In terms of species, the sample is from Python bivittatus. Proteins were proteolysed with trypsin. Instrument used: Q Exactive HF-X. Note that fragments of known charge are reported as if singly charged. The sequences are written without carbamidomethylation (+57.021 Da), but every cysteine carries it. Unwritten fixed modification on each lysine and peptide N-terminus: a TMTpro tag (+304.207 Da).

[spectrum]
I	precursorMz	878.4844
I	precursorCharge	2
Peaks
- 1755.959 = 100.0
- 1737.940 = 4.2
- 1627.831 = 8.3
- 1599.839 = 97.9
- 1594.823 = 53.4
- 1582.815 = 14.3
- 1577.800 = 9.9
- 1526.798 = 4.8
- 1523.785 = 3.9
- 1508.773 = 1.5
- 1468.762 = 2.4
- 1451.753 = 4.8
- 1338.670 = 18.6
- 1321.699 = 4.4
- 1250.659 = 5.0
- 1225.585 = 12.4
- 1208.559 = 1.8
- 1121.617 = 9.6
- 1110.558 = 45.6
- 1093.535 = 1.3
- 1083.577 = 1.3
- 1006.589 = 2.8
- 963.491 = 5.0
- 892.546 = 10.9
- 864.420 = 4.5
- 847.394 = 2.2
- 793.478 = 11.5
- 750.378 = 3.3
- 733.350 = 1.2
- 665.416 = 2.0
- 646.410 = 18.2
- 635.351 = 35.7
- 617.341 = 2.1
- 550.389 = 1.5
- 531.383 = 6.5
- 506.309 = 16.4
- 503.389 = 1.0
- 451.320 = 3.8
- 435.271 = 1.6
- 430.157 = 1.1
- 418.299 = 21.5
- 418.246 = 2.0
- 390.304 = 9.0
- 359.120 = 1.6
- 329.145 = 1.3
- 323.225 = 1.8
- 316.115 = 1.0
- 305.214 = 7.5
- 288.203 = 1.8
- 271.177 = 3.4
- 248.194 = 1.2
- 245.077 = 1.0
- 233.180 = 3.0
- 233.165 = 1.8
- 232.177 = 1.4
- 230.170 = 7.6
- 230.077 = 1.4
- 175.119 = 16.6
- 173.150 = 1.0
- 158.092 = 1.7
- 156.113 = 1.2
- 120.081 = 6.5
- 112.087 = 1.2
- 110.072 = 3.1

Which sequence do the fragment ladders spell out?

Converting the precursor at m/z 878.4844 (2+) to neutral mass gives 1754.954 Da.

y series, C-terminal end first, starting from the mass of water plus a proton (19.018):
y1 175.119: +156.101 = R
y2 288.203: +113.084 = L/I
y3 435.271: +147.068 = F
y4 506.309: +71.038 = A
y5 635.351: +129.042 = E
y6 750.378: +115.027 = D
y7 864.420: +114.042 = N
y8 963.491: +99.071 = V
y9 1110.558: +147.067 = F
y10 1225.585: +115.027 = D
y11 1338.670: +113.085 = L/I
From the final y ion to the full peptide (MH+): 417.29 = L/I with the terminal +304.21

For the b series, read from the N-terminus and start from a proton (1.007):
b1 418.299: +417.292 = L/I with the terminal +304.21
b2 531.383: +113.084 = L/I
b3 646.410: +115.027 = D
b4 793.478: +147.068 = F
b5 892.546: +99.068 = V
b6 1006.589: +114.043 = N
b7 1121.617: +115.028 = D
b8 1250.659: +129.042 = E
b9 1321.699: +71.040 = A
b10 1468.762: +147.063 = F
From the end of the b ladder to the whole peptide (MH+, less water): 269.19 = possibly L/I + R

So the match is LLDFVNDEAFIR, and its mass works out to 1754.953 Da. The steps do not tell L from I, so the letters chosen there are not shown by the ladders.

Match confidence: near certain
Annotated peaks:
112.087: R-NH3 immonium
120.081: F immonium
158.092: y1-NH3
175.119: y1
230.077: internal ND
245.077: internal DE
271.177: y2-NH3
288.203: y2
305.214: intact tag
316.115: internal DEA
329.145: internal VND
359.120: internal NDE
390.304: a1
418.246: y3-NH3
418.299: b1
430.157: internal NDEA
435.271: y3
503.389: a2
506.309: y4
531.383: b2
617.341: y5-H2O
635.351: y5
646.410: b3
733.350: y6-NH3
750.378: y6
793.478: b4
847.394: y7-NH3
864.420: y7
892.546: b5
963.491: y8
1006.589: b6
1093.535: y9-NH3
1110.558: y9
1121.617: b7
1208.559: y10-NH3
1225.585: y10
1250.659: b8
1321.699: b9
1338.670: y11
1468.762: b10
1755.959: p